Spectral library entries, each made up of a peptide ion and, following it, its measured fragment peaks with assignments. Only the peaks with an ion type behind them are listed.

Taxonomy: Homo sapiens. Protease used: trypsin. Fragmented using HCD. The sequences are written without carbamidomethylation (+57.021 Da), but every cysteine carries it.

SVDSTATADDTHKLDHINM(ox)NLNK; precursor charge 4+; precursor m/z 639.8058
• [129.102 19] [y1-H2O]
• [130.086 3] [y1-NH3]
• [145.097 8] [int TA-CO]
• [147.112 6] [y1]
• [159.112 100] [a2]
• [171.076 5] [int ST-H2O]
• [173.092 9] [int TA]
• [175.071 6] [int DS-CO]
• [187.107 23] [b2]
• [189.086 3] [int ST]
• [203.066 6] [int DS]
• [228.134 4] [int IN]
• [261.155 8] [y2]
• [286.103 20] [int DST-H2O]
• [302.134 9] [b3]
• [304.113 4] [int DST]
• [374.239 3] [y3]
• [488.280 3] [y4]
• [665.988 4] [y17+++]
• [685.362 4] [y6-CH4SO]
• [746.885 3] [y12++]
• [749.361 5] [y6]
• [797.409 4] [y13++]
• [854.924 3] [y14++]
• [862.443 3] [y7]
• [880.438 5] [y15-CH4SO++]
• [912.437 6] [y15++]
• [915.958 4] [y16-CH4SO++]
• [935.509 3] [y8-CH4SO]
• [947.956 6] [y16++]
• [966.479 5] [y17-CH4SO++]
• [966.982 7] [y17-CH4SO++ isotope]
• [998.474 8] [y17++]
• [999.494 6] [y8]
• [1033.994 3] [y18++]
• [1034.494 5] [y18++ isotope]
• [1163.615 3] [y10-CH4SO]
• [1227.617 3] [y10]
Confidence in the match: 99%